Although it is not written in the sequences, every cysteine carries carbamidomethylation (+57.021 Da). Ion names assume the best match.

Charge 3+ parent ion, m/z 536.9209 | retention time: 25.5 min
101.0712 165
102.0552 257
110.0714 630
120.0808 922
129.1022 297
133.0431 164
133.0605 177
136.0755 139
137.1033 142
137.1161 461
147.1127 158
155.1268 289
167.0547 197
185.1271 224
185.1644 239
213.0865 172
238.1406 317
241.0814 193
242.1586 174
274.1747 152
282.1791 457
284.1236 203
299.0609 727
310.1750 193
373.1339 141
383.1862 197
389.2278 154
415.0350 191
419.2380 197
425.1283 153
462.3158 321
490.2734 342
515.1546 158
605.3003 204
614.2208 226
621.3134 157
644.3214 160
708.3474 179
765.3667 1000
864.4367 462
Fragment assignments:
185.1271	y1 +R(+10)
282.1791	y2 +P
419.2380	y3 +H
490.2734	y4 +A
621.3134	y5 +M
708.3474	y6 +S
765.3667	y7 +G
383.1862	y7++
864.4367	y8 +V
373.1339	b3 +QED
241.0814	b2-NH3
515.1546	b4-H2O
614.2208	b5-H2O
101.0712	a1
102.0552	imm. E
110.0714	imm. H
133.0431	imm. C(cam)
Best match: QEDCVIVGSMAHPR(+10), probability 0.99
Modified residues: a heavy SILAC label on R14 | Precursor error: -0.9 ppm | Share of listed intensity explained: 46% | Bonds covered: 9 of 13 | Protein match: WD repeat-containing protein 76 (WDR76, Q9H967) | Position in protein: 559-572 | Observed mass: 1607.741 Da | Order not fixed by the main ion series: Q1-D3, C4-I6

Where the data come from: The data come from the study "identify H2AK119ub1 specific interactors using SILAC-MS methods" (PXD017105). The sample comes from Homo sapiens. SILAC-labelled 293T nuclear extract; pull-down with biotinylated H2A or H2AK119ub1 mononucleosomes on streptavidin beads; light and heavy eluates combined, in-gel digested; nano-LC-MS/MS on Easy nLC 1000 with Q Exactive. The sample: strain: HEK293T; material: nuclear extract pull-down; extract: mononucleosome pull-down, in-gel digest; bait: H2AK119ub1 mononucleosome and unmodified H2A mononucleosome mixed. Digestion enzyme: trypsin. Acquired on Q Exactive with HCD.